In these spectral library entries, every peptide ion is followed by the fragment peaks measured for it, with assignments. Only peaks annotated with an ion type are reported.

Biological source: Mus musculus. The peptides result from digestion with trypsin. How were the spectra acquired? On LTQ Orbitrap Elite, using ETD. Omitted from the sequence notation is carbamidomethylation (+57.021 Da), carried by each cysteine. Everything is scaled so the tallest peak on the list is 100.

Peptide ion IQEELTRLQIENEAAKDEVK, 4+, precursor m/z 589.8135
131.094 5 z1
131.120 4 c1
230.162 17 z2
246.181 9 y2
259.176 57 c2
359.205 100 z3
375.223 5 y3
388.219 66 c3
474.232 72 z4
490.251 14 y4
494.250 6 z9++
517.260 9 c4
603.333 5 z5+H
679.339 84 z12++
731.393 23 c6
735.881 31 z13++
813.932 24 z14++
873.447 9 z8
887.493 38 c7
921.002 24 z16++
942.514 71 c16++
985.521 59 z17++
987.483 5 z9
988.490 17 z9+H
1000.029 95 c17++
1050.041 51 z18++
1064.547 16 c18++
1114.086 53 c19++
1357.669 7 z12
1358.676 42 z12+H
1370.759 16 c11
1471.763 15 z13+H
1627.859 8 z14+H
1841.998 8 z16+H
1971.036 19 z17+H
1999.044 9 c17
Conf.: secure, 99%

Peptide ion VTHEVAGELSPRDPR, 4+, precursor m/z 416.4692
159.100 27 z1
175.119 3 y1
218.150 20 c2
264.146 4 z4++
272.172 3 y2
355.209 100 c3
371.180 14 z3
412.729 23 z7++
477.250 37 c9++
484.252 10 c4
505.760 17 z9++
527.279 4 z4
569.304 5 c11++
583.320 36 c5
590.811 7 z11++
625.343 4 z5+H
647.351 15 c12++
654.357 18 c6
655.335 98 z12++
711.377 38 c7
723.864 28 z13++
753.389 34 c14++
774.385 9 z14++
840.421 24 c8
953.502 18 c9
954.501 22 z8+H
1010.512 3 z9
1082.557 15 z10+H
1137.590 5 c11
1181.619 3 z11+H
1293.683 6 c12
1309.669 5 z12
1310.670 35 z12+H
1447.736 10 z13+H
1505.776 3 c14
Conf.: secure, 99%

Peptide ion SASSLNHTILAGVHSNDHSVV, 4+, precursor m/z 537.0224
176.102 26 c2
263.135 23 c3
350.167 66 c4
425.226 72 z4
463.253 27 c5
517.745 40 z10++
553.263 37 z11++
577.294 33 c6
585.315 29 c12++
609.799 32 z12++
634.850 25 c13++
654.297 39 z6
666.339 25 z13++
666.839 29 z13++ M+1
682.341 35 c20+++
741.334 55 z7
746.895 49 c15++
785.399 27 z15++
803.923 22 c16++
815.396 48 c8
842.422 36 z16++
861.432 100 c17++
879.391 24 z8+H
898.961 72 z17++
929.960 46 c18++
942.469 33 z18++
1041.551 40 c10
1112.600 30 c11
1268.697 24 c13
Conf.: secure, 99%

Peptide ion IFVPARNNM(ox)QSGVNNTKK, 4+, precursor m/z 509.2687
131.094 9 z1
259.189 22 z2
275.208 11 y2
278.186 21 c2
360.237 22 z3
416.226 48 z8++
465.270 6 c8++
474.278 82 z4
480.255 26 z9++
538.788 6 c9++
545.344 33 c5
553.772 68 z10++
588.321 27 z5
602.815 34 c10++
610.794 94 z11++
646.333 26 c11++
687.391 13 z6
701.445 53 c6
724.380 23 c13++
724.878 24 c13++ M+1
744.412 23 z7
745.867 37 z13++
781.396 90 c14++
815.488 100 c7
831.444 36 z8
838.421 25 c15++
838.921 30 c15++ M+1
879.441 23 z16++
879.948 41 z16++ M+1
888.945 18 c16++
889.445 24 c16++ M+1
929.532 63 c8
952.994 42 c17++
953.490 69 c17++ M+1
959.508 6 z9
1076.569 19 c9
1106.527 8 z10
1107.546 31 z10+H
1204.623 38 c10
1220.572 10 z11
1221.586 37 z11+H
1334.620 6 z12
1335.625 21 z12+H
1348.677 6 c12
1349.682 7 c12 M+1
1447.742 11 c13
1448.755 15 c13 M+1
1491.728 12 z13+H
1561.792 14 c14
Conf.: secure, 99%